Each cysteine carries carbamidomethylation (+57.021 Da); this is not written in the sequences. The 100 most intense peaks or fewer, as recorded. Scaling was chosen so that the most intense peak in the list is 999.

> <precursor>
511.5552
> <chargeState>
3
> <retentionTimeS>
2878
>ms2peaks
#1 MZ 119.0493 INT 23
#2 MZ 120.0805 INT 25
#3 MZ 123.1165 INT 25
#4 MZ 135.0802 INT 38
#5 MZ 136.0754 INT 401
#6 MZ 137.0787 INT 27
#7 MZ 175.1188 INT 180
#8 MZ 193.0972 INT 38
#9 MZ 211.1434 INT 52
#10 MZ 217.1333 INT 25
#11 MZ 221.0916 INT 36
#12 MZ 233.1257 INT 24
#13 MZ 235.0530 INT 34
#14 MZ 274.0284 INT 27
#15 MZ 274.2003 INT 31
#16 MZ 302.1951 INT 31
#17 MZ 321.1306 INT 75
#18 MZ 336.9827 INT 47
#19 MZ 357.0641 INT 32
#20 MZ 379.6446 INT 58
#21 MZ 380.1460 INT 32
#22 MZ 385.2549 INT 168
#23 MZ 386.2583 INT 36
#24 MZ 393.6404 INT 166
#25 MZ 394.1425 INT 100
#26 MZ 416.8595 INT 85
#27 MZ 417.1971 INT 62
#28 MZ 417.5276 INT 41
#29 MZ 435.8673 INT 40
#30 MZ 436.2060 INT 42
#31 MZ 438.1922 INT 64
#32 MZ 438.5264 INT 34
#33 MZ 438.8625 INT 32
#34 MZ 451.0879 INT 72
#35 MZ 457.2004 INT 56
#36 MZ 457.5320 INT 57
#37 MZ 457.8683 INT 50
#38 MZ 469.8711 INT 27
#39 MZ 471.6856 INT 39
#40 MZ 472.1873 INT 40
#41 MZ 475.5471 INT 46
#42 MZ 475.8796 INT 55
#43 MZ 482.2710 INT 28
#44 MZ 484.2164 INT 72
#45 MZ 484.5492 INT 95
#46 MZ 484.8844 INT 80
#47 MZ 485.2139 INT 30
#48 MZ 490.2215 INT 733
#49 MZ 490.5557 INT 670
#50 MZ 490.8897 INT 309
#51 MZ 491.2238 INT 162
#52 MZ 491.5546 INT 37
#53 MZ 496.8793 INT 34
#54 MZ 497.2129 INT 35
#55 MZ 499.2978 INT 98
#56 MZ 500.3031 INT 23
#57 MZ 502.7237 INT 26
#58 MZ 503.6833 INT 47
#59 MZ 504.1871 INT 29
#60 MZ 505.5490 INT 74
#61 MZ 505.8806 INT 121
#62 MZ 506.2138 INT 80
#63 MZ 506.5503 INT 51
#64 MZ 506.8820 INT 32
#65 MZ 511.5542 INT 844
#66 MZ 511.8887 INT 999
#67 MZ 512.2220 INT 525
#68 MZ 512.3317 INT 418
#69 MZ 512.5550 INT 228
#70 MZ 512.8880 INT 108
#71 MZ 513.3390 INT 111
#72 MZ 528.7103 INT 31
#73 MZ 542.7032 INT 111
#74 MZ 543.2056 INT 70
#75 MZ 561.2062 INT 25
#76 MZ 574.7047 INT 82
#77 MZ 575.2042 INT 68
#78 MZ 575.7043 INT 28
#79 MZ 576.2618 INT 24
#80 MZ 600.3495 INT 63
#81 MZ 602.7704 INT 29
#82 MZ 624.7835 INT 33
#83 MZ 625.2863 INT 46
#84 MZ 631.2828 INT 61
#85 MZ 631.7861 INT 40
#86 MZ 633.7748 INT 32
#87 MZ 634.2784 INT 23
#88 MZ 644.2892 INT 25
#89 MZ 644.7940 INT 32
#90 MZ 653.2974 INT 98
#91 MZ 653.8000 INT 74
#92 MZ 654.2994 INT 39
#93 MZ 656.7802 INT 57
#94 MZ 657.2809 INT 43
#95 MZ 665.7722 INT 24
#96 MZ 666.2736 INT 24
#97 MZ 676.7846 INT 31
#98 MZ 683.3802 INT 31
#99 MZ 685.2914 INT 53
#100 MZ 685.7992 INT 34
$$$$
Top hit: YGPFGPEM(ox)TNPLR + a calcium ion in place of two protons (+37.947 Da) (site open) - 90%
Protein match: Autotaxin (Enpp2, Q9R1E6)
Organism: Mus musculus
Ion assignments: 175.12 -> y1 | 385.25 -> y3 | 499.30 -> y4 | 600.35 -> y5 | 656.78 -> y11(2+) | 438.19 -> y11(3+) | 685.29 -> y12(2+) | 457.20 -> y12(3+) | 221.09 -> b2 | 482.27 -> y4-NH3 | 683.38 -> y6-CH4SO | 497.21 -> y8-H2O(2+) | 624.78 -> y11-CH4SO(2+) | 653.30 -> y12-CH4SO(2+) | 676.78 -> y12-NH3(2+) | 193.10 -> a2 | 490.22 -> prec-CH4SO(3+) | 505.55 -> prec-H2O(3+) | 505.88 -> prec-NH3(3+) | 511.55 -> prec(3+) | 120.08 -> imm F | 136.08 -> imm Y | 137.08 -> imm Y iso1 | 386.26 -> y3 iso1 | 438.53 -> y11(3+) iso1 | 438.86 -> y11(3+) iso2 | 457.53 -> y12(3+) iso1 | 457.87 -> y12(3+) iso2 | 490.56 -> prec-CH4SO(3+) iso1 | 490.89 -> prec-CH4SO(3+) iso2 | 491.22 -> prec-CH4SO(3+) iso3 | 500.30 -> y4 iso1 | 506.21 -> prec-NH3(3+) iso1 | 506.55 -> prec-NH3(3+) iso2 | 506.88 -> prec-NH3(3+) iso3 | 511.89 -> prec(3+) iso1 | 512.22 -> prec(3+) iso2 | 512.56 -> prec(3+) iso3 | 625.29 -> y11-CH4SO(2+) iso1 | 653.80 -> y12-CH4SO(2+) iso1 | 654.30 -> y12-CH4SO(2+) iso2 | 657.28 -> y11(2+) iso1 | 685.80 -> y12(2+) iso1

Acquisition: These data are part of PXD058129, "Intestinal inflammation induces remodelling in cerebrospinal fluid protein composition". The material is from Mus musculus. Experimental condition: material: cerebrospinal fluid; extract: ENRICH-iST bead enrichment. Protease for the digest: trypsin. MS/MS acquired on Q Exactive.